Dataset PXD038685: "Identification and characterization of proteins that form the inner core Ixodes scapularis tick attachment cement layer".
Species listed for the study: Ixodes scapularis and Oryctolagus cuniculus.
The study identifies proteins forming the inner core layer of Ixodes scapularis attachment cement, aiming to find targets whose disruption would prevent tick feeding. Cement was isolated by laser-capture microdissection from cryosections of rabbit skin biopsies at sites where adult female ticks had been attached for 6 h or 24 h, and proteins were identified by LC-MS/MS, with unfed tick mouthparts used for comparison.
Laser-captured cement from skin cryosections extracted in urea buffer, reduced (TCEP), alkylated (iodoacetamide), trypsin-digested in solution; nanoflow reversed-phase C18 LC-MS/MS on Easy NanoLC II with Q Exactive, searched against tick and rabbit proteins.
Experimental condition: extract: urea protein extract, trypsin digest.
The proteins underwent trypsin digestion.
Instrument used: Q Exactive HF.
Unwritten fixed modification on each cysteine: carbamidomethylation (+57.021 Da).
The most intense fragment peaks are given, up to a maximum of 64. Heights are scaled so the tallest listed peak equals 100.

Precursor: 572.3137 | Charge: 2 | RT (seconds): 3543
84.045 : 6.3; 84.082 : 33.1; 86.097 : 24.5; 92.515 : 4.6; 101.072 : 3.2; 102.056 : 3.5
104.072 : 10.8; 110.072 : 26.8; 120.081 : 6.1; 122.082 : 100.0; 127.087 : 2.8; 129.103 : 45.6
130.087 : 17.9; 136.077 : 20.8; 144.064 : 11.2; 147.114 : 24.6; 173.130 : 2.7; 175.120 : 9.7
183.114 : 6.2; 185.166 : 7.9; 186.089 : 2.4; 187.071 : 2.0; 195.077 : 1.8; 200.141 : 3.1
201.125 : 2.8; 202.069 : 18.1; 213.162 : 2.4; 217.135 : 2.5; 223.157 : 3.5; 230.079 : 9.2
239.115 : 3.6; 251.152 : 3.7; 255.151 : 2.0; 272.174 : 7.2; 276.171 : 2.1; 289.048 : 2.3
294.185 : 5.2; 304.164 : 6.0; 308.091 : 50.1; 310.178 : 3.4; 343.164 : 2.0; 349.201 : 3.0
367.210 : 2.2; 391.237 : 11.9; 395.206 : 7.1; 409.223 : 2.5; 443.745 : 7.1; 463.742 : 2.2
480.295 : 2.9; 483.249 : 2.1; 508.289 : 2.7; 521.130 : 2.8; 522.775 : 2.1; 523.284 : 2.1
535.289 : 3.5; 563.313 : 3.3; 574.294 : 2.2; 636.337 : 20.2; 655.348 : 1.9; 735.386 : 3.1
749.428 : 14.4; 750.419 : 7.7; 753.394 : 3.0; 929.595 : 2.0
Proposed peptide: VGTHITGSPFK
Reliability: confident, 98%
PTMs: none; Precursor mass error: +3.9 ppm; Share of listed intensity explained: 45%; Backbone bonds with an ion: 8 of 10; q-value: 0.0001; Source protein: Uncharacterized protein (IscW_ISCW022060, B7QB85); Position in protein: 216-226; Protein's organism: Ixodes scapularis; Order not shown by the fragments: G2-T3, G7-S8
Assigned peaks:
immonium K-NH3 84.08
immonium L/I 86.10
immonium H 110.07
immonium F 120.08
a2 129.10
y1-NH3 130.09
y1 147.11
y2-H2O 276.17
y2 294.19
internal TGSP 343.16
a4 367.21
y3 391.24
b4 395.21
internal GTHI 409.22
y8^2 443.75
a5 480.30
b5 508.29
y10^2 522.78
y5 535.29
parent-H2O^2 563.31
y6 636.34
b8-H2O 735.39
y7 749.43
b8 753.39